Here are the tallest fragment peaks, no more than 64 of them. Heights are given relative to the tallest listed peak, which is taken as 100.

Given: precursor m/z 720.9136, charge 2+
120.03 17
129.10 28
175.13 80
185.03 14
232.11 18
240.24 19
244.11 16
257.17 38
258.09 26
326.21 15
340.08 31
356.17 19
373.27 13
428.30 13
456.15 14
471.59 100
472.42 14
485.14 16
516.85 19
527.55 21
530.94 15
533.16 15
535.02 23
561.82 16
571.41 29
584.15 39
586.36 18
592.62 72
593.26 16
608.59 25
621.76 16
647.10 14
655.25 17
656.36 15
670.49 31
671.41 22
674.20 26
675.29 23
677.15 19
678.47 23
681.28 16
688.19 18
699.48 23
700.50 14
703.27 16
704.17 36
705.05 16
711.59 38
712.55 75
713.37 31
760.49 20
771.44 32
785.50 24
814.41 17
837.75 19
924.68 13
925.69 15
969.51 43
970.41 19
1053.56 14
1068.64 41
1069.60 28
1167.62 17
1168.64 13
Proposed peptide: AGELERDVVVVVR
P(correct): 0.99
Elemental formula: C62H109N19O20
Monoisotopic mass: 1439.8096 Da
Precursor mass error: +2.1 ppm
Share of listed intensity explained: 42%
Order not shown by the fragments: A1-G2, L4-E5
Labelled peaks: 129.10 b(2); 175.13 y(1); 257.17 y(2)-17; 258.09 b(3); 373.27 y(3); 471.59 y(8)^2; 571.41 y(5); 592.62 y(10)^2; 670.49 y(6); 711.59 prec-18^2; 771.44 b(7); 785.50 y(7); 969.51 b(9); 970.41 b(9) iso1; 1068.64 b(10); 1069.60 b(10) iso1; 1167.62 b(11); 1168.64 b(11) iso1

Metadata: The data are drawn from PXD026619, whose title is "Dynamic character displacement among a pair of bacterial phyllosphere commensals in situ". Species in the dataset: Rhizobium sp. Leaf68 and Sphingomonas sp. Leaf257. Digest: trypsin. Precursors were fragmented using HCD; instrument: Orbitrap Fusion. Fragment m/z values are accurate only to about 0.5.